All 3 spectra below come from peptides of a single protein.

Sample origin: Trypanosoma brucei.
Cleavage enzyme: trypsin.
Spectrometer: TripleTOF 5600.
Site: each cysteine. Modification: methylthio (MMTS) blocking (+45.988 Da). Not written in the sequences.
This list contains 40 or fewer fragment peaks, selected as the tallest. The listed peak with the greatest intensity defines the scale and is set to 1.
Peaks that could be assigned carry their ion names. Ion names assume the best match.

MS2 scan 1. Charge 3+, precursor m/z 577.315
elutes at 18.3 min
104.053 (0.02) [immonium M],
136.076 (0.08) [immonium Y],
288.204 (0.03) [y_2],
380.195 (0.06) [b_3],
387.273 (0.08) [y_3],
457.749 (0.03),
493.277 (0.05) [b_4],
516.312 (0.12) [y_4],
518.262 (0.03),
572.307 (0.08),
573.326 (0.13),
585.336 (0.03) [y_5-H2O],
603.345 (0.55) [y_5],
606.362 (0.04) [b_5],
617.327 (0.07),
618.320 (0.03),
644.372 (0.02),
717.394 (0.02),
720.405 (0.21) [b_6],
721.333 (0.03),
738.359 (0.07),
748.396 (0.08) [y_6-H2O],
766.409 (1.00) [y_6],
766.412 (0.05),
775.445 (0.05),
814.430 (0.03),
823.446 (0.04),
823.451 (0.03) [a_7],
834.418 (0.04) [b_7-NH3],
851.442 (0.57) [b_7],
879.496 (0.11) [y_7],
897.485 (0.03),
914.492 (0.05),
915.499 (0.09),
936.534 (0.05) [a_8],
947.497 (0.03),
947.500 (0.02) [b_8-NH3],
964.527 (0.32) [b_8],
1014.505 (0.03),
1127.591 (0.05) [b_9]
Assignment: IEHLLNMLYSEVLR, probability 0.99

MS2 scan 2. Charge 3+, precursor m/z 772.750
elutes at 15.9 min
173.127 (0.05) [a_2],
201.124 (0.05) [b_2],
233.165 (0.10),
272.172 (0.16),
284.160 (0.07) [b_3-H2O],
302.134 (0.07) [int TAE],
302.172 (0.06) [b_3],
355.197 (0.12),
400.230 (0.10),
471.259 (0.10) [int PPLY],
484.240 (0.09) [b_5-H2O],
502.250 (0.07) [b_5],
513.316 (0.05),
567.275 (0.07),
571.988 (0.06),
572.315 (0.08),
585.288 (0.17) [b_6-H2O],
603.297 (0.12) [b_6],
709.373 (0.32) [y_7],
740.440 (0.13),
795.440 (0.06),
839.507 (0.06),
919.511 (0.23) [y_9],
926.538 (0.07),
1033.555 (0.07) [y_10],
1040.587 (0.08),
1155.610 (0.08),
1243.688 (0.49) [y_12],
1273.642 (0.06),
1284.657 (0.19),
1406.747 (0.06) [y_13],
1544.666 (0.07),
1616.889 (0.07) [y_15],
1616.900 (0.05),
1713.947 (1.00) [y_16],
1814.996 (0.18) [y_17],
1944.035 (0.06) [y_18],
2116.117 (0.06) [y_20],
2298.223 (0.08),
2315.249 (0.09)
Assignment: SLTAETPPLYPLNPLPHSGVGR, probability 0.98
Probably mixed in: FIEDNSVNLLQPR/2 at m/z 772.91, with 272.172 y_2; 400.230 y_3; 513.316 y_4; 740.440 y_6; 839.507 y_7; 926.538 y_8; 1040.587 y_9; 1155.610 y_10; 1273.642 b_11; 1284.657 y_11

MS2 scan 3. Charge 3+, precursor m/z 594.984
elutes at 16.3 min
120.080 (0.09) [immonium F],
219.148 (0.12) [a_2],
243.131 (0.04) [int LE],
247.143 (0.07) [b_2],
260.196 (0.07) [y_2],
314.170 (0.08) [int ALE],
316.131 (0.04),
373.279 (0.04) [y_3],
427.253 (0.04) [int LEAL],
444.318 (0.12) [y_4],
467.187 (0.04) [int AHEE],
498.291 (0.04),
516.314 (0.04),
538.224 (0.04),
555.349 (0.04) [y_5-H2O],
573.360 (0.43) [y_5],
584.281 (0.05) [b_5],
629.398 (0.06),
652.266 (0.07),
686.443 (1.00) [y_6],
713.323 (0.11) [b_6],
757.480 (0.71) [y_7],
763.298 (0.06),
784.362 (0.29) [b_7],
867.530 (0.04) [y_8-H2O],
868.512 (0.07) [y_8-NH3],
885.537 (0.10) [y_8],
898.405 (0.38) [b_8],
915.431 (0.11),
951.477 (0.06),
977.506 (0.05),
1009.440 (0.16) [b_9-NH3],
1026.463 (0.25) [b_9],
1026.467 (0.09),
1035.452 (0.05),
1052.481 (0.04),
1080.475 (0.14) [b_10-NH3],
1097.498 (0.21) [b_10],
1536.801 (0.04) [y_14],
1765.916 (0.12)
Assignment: FVAHEEANQALEALLK, probability 0.99

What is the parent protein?
Zinc finger-domain protein, putative (Tb06.30P15.530, Q586G8).

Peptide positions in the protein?
SLTAETPPLYPLNPLPHSGVGR (163-184), IEHLLNMLYSEVLR (185-198), FVAHEEANQALEALLK (203-218).

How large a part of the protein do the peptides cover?
17% of the sequence (52 out of 313 residues).